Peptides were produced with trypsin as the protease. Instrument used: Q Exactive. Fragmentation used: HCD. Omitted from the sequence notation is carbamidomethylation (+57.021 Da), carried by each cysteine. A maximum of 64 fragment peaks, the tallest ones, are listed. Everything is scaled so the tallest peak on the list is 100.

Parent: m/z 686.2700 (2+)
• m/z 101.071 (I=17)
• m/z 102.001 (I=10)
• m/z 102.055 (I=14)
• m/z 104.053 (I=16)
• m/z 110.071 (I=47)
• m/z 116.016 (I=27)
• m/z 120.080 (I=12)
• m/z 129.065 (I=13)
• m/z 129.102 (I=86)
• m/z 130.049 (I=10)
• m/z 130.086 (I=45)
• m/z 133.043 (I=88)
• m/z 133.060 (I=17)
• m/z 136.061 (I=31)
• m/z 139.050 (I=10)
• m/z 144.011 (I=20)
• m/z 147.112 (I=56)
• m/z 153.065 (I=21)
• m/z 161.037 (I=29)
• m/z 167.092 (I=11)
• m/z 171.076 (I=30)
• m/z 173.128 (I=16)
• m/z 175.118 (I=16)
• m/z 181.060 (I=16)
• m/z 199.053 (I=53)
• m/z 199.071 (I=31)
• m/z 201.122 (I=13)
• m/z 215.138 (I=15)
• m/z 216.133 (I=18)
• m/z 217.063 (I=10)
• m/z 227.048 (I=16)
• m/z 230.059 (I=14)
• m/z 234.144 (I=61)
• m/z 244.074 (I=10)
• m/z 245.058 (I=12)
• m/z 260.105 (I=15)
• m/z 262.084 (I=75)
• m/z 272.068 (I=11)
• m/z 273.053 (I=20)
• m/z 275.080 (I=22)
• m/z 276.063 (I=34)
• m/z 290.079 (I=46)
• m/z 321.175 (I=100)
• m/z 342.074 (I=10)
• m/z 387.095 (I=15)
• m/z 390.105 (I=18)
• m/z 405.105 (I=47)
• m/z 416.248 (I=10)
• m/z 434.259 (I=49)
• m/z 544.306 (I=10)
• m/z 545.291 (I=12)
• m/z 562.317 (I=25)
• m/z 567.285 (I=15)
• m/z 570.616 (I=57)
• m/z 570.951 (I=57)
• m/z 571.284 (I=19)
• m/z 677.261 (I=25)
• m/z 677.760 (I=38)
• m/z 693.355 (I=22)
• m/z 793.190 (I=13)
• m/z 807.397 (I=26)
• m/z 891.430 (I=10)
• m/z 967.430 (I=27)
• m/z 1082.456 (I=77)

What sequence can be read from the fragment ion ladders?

The precursor has m/z 686.2700 and charge 2+, which gives a neutral mass of 1370.525 Da.

y series read C-terminus first; origin at water plus a proton (19.018):
y1 147.112: +128.094 = K
y2 234.144: +87.032 = S
y3 321.175: +87.031 = S
y4 434.259: +113.084 = L/I
y5 562.317: +128.058 = Q
y6 693.355: +131.038 = M
y7 807.397: +114.042 = N
y8 967.430: +160.033 = C(+57.02)
y9 1082.456: +115.026 = D
Whole peptide (MH+) minus the last y ion: 289.08 = possibly C(+57.02) + E (order not shown)

b series, read from the N-terminus, starting from a proton (1.007):
b2 290.079: +289.072 = possibly C(+57.02) + E (order not shown)
b3 405.105: +115.026 = D

Putting the steps together: {289.072}DCNMQLSSK. This is not a full sequence. Mass does not tell L from I, so L stands for either.

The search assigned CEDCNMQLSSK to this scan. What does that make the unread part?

- C(+57.02)E: calculated 289.073, observed 289.072
The whole peptide comes to 1370.526 Da, against 1370.525 measured.

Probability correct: 0.99
Peak assignments:
* 101.071 = immonium Q
* 102.055 = immonium E
* 104.053 = immonium M
* 129.102 = y1-18
* 130.086 = y1-17
* 133.043 = a1
* 147.112 = y1
* 173.128 = internal-LS-28
* 201.122 = internal-LS
* 216.133 = y2-18
* 234.144 = y2
* 260.105 = internal-MQ
* 262.084 = a2
* 272.068 = b2-18
* 275.080 = internal-CN
* 276.063 = internal-DC
* 290.079 = b2
* 321.175 = y3
* 387.095 = b3-18
* 390.105 = internal-DCN
* 405.105 = b3
* 416.248 = y4-18
* 434.259 = y4
* 544.306 = y5-18
* 545.291 = y5-17
* 562.317 = y5
* 677.261 = p-18^2+
* 677.760 = p-17^2+
* 693.355 = y6
* 793.190 = b6-17
* 807.397 = y7
* 967.430 = y8
* 1082.456 = y9